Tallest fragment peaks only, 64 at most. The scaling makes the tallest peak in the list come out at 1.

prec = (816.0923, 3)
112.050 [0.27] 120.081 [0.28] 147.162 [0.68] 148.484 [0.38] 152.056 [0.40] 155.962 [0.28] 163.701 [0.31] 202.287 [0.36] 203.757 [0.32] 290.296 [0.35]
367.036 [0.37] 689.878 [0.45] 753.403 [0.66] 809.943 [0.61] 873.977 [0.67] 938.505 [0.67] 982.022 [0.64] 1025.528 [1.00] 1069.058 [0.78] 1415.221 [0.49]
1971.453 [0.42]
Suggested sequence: [Gln->pyro-Glu]-QVVSSSEQLQSYQAEIIELRR 0.90
PTMs: cyclisation to pyroglutamate on the N-terminus; Formula: C105H172N30O37; Calculated monoisotopic mass: 2445.2500 Da; Bond coverage: 7 of 20; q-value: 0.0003
What each peak is: 753.403 [y12++]; 809.943 [y13++ +L]; 873.977 [y14++ +Q]; 938.505 [y15++ +E]; 982.022 [y16++ +S]; 1025.528 [y17++ +S]; 1069.058 [y18++ +S]

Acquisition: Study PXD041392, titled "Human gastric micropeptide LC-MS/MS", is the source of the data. Sample species: Homo sapiens. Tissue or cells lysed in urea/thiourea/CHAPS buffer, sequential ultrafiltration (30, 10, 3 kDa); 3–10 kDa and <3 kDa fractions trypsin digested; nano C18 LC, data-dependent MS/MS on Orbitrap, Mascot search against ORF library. The sample: material: cells; strain: AGS gastric cancer cell line; extract: 3-10 kDa ultrafiltration fraction. Proteolysis was carried out with trypsin. Tandem mass spectra were obtained on Orbitrap Fusion Lumos.